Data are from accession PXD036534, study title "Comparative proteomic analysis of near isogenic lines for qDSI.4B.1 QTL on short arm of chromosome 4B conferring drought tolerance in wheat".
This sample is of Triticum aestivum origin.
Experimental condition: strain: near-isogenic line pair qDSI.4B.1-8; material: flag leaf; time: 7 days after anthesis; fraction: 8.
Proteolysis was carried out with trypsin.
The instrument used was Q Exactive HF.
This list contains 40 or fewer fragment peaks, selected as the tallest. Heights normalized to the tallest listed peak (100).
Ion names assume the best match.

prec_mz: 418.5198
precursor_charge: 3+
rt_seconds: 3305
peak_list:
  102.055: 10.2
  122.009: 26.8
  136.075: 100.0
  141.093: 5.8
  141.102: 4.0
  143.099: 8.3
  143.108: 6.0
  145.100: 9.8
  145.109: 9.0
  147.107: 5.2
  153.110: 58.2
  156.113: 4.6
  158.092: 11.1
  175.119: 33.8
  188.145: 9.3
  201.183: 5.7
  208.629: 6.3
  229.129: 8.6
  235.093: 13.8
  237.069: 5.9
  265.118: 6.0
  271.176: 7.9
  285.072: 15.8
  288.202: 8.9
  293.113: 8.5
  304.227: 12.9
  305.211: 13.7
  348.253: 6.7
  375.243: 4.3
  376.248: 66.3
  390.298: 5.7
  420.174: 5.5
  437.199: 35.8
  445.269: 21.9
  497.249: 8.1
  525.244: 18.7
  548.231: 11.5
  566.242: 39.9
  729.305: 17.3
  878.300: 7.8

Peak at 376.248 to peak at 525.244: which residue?
The match is cysteine (C) with methylthio (MMTS) blocking: gap 148.996, residue mass 148.997.

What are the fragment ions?
136.075 -> imm Y, 376.248 -> b1, 566.242 -> y4, 437.199 -> y3, 175.119 -> y1, 525.244 -> b2, 729.305 -> y5, 305.211 -> intact tag, 548.231 -> y4-H2O, 158.092 -> y1-NH3, 102.055 -> imm E, 288.202 -> y2, 293.113 -> internal YE, 497.249 -> a2, 271.176 -> y2-NH3, 878.300 -> y6, 348.253 -> a1, 265.118 -> internal YE-CO, 420.174 -> y3-NH3

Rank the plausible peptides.
1) (+304.21)-AC(+45.99)YEC(+45.99)LR, near certain

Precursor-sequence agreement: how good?
We calculate m/z 418.5199, so the error is -0.3 ppm.